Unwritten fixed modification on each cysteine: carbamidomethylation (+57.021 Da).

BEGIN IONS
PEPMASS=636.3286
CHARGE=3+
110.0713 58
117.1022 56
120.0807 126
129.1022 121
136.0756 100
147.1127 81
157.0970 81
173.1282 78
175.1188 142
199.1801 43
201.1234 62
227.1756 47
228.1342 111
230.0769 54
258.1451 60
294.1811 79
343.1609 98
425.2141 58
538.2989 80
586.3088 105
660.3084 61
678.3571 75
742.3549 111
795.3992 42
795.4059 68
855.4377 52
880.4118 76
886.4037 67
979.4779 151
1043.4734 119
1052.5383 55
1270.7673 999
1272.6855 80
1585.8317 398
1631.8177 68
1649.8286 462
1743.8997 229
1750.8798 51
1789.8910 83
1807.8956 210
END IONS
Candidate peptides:
- VGTPERPLSDLGM[Oxidation]LSYR (prob. 99%)
Mods: oxidation on M13; Calculated monoisotopic mass: 1905.9618 Da; Precursor mass error: +1.1 ppm; Share of listed intensity explained: 48%; Cleavages seen: 8 of 16; Precursor neutral mass: 1905.964 Da; Residues whose order the peaks leave open: P4-D10, G12-M13, S15-Y16
What each peak is:
  175.1188 y1
  425.2141 y3
  538.2989 y4
  742.3549 y6
  855.4377 y7
  1649.8286 y14
  1750.8798 y15
  1807.8956 y16
  157.0970 b2
  258.1451 b3
  1052.5383 b10
  678.3571 y6-CH4SO
  1585.8317 y14-CH4SO
  1631.8177 y14-H2O
  1743.8997 y16-CH4SO
  1789.8910 y16-H2O
  129.1022 a2
  136.0756 immonium Y

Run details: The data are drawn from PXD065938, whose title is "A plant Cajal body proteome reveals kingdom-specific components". The sample was prepared from Nicotiana benthamiana. Sample details: material: leaf nuclear fractions and isolated Cajal bodies; extract: fluorescence-activated sorted nuclei and particles, crosslink reversed; method: label-free, Orbitrap Exploris 480, top20 HCD; pooled peak list. For digestion, trypsin was used. Fragment m/z values are singly charged equivalents where a charge could be assigned, and as recorded otherwise.